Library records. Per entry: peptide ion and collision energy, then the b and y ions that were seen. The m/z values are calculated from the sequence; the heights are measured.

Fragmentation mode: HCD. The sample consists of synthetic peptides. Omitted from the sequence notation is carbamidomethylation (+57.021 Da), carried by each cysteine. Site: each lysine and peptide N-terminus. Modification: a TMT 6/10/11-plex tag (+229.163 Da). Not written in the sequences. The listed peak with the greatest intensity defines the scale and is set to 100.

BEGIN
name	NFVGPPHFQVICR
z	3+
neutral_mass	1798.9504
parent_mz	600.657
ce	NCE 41
         m/e    abundance   Annotation
     175.119           11           y1
     335.150            3           y2
     344.213           13           b1
     448.234            4           y3
     480.248            2         y7^2
     489.772            6         b7^2
     491.282           34           b2
     547.302            6           y4
     563.306            2         b8^2
     590.350           12           b3
     627.335            3         b9^2
     647.371          100           b4
     675.361           12           y5
     744.424            3           b5
     822.429           25           y6
     959.488            9           y7
    1056.541           14           y8
    1210.615            3          y10
END

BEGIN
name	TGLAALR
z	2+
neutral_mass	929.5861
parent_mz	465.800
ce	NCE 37
         m/e    abundance   Annotation
     175.119          100           y1
     288.203            5           y2
     331.218            6           b1
     359.240            3           y3
     388.239            8           b2
     430.277            5           y4
     501.323           26           b3
     543.361            3           y5
     572.361           62           b4
     600.383           19           y6
     643.398           75           b5
     756.482           15           b6
END

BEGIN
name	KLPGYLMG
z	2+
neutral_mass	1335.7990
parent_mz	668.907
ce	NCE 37
         m/e    abundance   Annotation
     207.080           13           y2
     320.164            1           y3
     427.797           60         b4^2
     509.328          100         b5^2
     565.871           35         b6^2
     587.428           22           b1
     631.391            5         b7^2
     637.301            4           y6
     700.512           10           b2
     750.385            1           y7
     854.586            5           b4
    1017.650            7           b5
    1130.734            2           b6
END

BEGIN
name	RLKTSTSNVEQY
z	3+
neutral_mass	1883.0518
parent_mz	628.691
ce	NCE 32
         m/e    abundance   Annotation
     182.081           24           y1
     310.140            9           y2
     386.271            2           b1
     573.374            2         b6^2
     616.890            7         b7^2
     673.911          100         b8^2
     723.446           34         b9^2
     787.967           83        b10^2
     851.996           13        b11^2
    1346.816            2           b8
END